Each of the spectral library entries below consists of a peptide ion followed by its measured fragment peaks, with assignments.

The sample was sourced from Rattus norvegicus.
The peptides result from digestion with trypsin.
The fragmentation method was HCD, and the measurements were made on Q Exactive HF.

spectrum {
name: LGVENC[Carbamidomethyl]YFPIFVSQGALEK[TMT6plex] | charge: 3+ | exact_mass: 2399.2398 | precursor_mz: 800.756
101.072(9) imm(Q)
120.081(100) imm(F)
136.076(10) imm(Y)
175.119(7)
183.149(17) int. PI-CO
211.144(16) int. PI
216.098(16) int. SQ
219.150(9)
229.153(8)
230.171(30) intact tag
273.120(16) int. SQG
316.166(7)
358.213(17) int. FPI
376.276(91) y1
406.757(8)
411.187(9)
428.758(7) y6-H2O 2+
463.309(27)
464.269(7)
487.306(8) y2-H2O
492.218(7)
498.783(8)
505.319(92) y2
507.787(13)
524.274(7)
540.746(11)
548.317(21)
570.382(10)
578.335(19)
589.836(8)
598.841(19)
607.850(10)
618.404(67) y3
627.351(22)
632.410(7)
665.369(43)
687.406(9)
689.442(32) y4
699.425(19)
746.463(82) y5
752.420(19)
765.063(9)
793.429(17)
798.451(10)
812.514(10)
836.362(8) b7
857.501(9) y6-NH3
874.523(14) y6
890.442(12)
907.471(36)
927.537(21)
961.553(32) y7
966.407(11) b8-NH3
983.427(30) b8
996.560(17)
1014.568(27)
1020.555(17)
1060.626(10) y8
1095.628(7)
1113.644(12)
1193.568(22) b10
1271.711(18)
1340.638(9) b11
1384.779(10)
}
Confidence: 0.99